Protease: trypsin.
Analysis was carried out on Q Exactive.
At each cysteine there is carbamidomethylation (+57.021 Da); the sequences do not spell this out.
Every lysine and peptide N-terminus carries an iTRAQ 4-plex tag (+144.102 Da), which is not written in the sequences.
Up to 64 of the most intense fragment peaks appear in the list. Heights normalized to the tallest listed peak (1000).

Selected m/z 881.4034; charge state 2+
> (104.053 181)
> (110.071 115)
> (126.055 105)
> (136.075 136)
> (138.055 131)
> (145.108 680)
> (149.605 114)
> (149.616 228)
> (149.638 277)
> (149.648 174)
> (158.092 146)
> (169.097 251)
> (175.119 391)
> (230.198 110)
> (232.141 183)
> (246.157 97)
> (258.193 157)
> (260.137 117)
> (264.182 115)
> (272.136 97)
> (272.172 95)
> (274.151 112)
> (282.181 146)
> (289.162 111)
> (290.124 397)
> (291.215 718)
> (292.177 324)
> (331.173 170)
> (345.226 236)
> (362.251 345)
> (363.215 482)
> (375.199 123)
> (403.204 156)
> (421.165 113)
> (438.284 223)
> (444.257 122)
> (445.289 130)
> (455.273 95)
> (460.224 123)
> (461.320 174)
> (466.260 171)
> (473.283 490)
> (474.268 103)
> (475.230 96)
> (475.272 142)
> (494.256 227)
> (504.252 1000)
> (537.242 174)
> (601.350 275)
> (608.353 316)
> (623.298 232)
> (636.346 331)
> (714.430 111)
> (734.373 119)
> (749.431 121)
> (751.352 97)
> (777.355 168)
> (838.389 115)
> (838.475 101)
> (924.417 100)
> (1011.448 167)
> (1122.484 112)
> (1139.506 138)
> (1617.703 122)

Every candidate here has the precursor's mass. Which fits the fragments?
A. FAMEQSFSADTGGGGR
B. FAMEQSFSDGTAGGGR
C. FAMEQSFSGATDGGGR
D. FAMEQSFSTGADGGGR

Final answer: A, FAMEQSFSADTGGGGR.

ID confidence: secure
Peak assignments:
104.053 → immonium M
145.108 → whole tag
158.092 → y1-NH3+
175.119 → y1+
232.141 → y2+
264.182 → a1+
272.136 → y3-NH3+
289.162 → y3+
292.177 → b1+
363.215 → b2+
403.204 → y5+
466.260 → a3+
494.256 → b3+
504.252 → y6+
623.298 → b4+
751.352 → b5+
777.355 → y9+
838.389 → b6+
924.417 → y10+
1011.448 → y11+
1122.484 → y12-NH3+
1139.506 → y12+